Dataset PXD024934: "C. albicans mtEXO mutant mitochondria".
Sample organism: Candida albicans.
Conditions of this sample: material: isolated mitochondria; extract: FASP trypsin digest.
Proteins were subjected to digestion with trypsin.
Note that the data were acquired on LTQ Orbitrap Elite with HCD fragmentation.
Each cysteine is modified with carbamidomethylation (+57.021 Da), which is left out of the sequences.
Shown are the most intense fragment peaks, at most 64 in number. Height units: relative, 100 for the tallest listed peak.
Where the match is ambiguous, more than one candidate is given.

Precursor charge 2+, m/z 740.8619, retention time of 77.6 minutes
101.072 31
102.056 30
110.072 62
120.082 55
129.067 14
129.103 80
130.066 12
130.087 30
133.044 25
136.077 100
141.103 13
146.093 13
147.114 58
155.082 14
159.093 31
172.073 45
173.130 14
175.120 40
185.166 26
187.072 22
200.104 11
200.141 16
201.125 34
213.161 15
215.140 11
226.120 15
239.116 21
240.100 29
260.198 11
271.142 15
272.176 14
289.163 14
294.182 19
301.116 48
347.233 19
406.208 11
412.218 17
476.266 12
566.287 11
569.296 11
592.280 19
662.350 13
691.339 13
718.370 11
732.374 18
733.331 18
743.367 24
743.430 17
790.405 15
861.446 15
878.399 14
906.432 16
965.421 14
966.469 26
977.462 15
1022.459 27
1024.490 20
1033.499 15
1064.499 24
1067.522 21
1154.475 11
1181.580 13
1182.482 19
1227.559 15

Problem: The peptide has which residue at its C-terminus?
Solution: Lysine, i.e. K.

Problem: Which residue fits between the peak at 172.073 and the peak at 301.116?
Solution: Observed 129.043, residue mass 129.043, matched to glutamate (E).

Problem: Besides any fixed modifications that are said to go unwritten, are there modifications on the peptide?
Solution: No, none to report.

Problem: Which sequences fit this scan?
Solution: NGELTSFYHLGDK - firm

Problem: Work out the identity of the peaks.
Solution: 147.11 (y1); 732.37 (y6); 966.47 (y8); 1067.52 (y9); 172.07 (b2); 301.12 (b3); 129.10 (y1-H2O); 130.09 (y1-NH3); 102.06 (imm E); 110.07 (imm H); 120.08 (imm F); 136.08 (imm Y)

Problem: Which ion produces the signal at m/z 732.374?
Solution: At m/z 732.374: y6, corresponding to the last 6 residues (YHLGDK), charge 1+.

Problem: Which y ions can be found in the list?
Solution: y1, y6, y8 and y9.

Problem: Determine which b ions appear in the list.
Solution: b2 and b3.